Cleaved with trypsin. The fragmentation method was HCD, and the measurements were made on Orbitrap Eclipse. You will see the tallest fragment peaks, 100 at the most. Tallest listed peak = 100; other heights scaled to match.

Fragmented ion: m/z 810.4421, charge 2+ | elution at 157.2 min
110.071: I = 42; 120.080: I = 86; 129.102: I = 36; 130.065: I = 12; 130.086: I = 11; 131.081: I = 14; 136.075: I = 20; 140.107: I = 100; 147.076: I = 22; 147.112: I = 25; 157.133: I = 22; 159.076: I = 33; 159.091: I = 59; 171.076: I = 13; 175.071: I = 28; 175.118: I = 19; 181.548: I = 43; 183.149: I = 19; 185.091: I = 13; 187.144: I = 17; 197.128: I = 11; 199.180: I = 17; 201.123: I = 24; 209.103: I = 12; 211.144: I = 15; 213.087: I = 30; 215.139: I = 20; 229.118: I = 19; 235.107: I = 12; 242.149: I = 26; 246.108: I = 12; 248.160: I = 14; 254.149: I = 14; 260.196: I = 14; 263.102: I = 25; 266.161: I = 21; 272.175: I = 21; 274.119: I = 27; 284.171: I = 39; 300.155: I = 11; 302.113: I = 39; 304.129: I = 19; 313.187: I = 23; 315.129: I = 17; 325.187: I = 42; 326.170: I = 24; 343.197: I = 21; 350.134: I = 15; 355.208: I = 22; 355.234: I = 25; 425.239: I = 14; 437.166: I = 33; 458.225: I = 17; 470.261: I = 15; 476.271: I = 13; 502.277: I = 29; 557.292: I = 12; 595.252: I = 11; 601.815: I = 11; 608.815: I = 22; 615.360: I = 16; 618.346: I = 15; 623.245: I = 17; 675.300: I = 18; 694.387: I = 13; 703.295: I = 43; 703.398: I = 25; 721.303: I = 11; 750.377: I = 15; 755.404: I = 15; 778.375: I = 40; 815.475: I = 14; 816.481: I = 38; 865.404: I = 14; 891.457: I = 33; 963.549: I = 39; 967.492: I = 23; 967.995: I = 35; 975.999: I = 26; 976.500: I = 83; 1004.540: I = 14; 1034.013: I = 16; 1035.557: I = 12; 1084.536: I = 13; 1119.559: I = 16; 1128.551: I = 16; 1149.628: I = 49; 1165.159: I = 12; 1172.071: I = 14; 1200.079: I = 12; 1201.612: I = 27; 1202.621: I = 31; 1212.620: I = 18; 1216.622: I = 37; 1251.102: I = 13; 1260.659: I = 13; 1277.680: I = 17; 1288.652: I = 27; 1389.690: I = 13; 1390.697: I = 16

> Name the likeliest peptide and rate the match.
{"ASK(prop)QWFINITDIK": 0.90}

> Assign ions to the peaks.
120.080 is F immonium, 129.102 is y1-H2O, 130.086 is y1-NH3, 131.081 is a2, 147.112 is y1, 159.076 is b2, 159.091 is W immonium, 260.196 is y2, 325.187 is b3-H2O, 326.170 is b3-NH3, 343.197 is b3, 476.271 is y4, 703.398 is y6, 816.481 is y7, 963.549 is y8, 1149.628 is y9, 1260.659 is y10-NH3, 1277.680 is y10

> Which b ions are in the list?
b2 and b3.

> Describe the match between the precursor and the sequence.
Theoretical m/z 810.4432; mass error -1.4 ppm.

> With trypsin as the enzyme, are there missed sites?
No missed sites.

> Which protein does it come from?
Isoleucine--tRNA ligase, mitochondrial (IARS2, Q9NSE4, Homo sapiens), residues 477 to 489.